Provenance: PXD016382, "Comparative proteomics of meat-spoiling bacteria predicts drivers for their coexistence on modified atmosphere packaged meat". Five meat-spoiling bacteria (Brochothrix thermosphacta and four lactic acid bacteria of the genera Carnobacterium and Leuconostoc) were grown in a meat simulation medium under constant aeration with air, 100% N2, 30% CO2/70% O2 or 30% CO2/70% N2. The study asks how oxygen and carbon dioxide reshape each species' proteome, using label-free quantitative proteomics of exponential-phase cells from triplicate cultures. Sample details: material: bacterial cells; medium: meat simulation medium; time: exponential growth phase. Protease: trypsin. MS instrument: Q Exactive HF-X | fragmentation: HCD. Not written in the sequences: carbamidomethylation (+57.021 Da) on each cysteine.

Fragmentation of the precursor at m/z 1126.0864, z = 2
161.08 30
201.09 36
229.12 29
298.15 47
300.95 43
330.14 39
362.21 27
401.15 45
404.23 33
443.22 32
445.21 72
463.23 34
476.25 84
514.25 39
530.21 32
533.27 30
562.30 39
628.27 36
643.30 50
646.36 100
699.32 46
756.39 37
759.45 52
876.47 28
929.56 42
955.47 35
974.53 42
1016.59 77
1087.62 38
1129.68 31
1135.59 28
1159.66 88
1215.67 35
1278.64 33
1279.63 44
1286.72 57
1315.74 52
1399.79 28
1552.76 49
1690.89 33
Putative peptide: DLSFVMNEGEISGLLGINGTGK (probable)
Modified residues: none
Formula: C97H159N25O34S
Error: +16.9 ppm
Intensity explained: 37%
Bond coverage: 10 of 21
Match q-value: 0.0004
From protein: ABC transporter ATP-binding protein (BTBSAS_140015, A0A1D2LAS6)
Residues: 21-42
Annotation:
- 229.12: b2
- 298.15: b3-H2O
- 362.21: y4
- 445.21: b4-H2O
- 463.23: b4
- 476.25: y5
- 646.36: y7
- 759.45: y8
- 929.56: y10
- 1016.59: y11
- 1129.68: y12
- 1315.74: y14